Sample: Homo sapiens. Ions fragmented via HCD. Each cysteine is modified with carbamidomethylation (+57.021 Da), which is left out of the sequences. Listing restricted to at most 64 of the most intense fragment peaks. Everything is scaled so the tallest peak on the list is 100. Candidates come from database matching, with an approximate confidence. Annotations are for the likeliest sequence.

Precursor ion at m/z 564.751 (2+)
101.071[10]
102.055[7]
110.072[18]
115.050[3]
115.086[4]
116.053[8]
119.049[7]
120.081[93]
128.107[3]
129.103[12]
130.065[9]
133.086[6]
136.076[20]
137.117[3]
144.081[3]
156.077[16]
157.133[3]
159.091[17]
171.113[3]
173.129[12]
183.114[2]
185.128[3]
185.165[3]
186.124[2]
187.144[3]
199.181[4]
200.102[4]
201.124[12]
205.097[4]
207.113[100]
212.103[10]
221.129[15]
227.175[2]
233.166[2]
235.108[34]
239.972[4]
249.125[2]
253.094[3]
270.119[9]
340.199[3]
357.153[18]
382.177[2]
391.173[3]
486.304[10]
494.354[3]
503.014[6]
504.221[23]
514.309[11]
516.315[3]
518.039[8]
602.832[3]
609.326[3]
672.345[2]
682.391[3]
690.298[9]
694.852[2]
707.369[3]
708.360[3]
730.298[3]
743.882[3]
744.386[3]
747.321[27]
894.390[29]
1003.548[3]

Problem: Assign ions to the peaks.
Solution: 156.077 -> y1 +H | 270.119 -> y2 +N | 357.153 -> y3 +S | 504.221 -> y4 +F | 690.298 -> y5 +W | 747.321 -> y6 +G | 894.390 -> y7 +F | 235.108 -> b2 +SF | 382.177 -> b3 +F | 253.094 -> y2-NH3 | 730.298 -> y6-NH3 | 207.113 -> a2 | 205.097 -> FG internal | 391.173 -> FGW internal | 110.072 -> immonium H | 120.081 -> immonium F | 159.091 -> immonium W

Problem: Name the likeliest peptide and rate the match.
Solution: SFFGWFSNH [near certain]

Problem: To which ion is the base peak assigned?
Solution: m/z 207.113, ion a2, the first 2 residues (SF), charge 1+, minus CO.

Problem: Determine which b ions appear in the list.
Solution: b2 and b3.

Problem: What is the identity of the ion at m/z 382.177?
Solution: Ion b3 is the peak at m/z 382.177: the first 3 residues (SFF), charge 1+.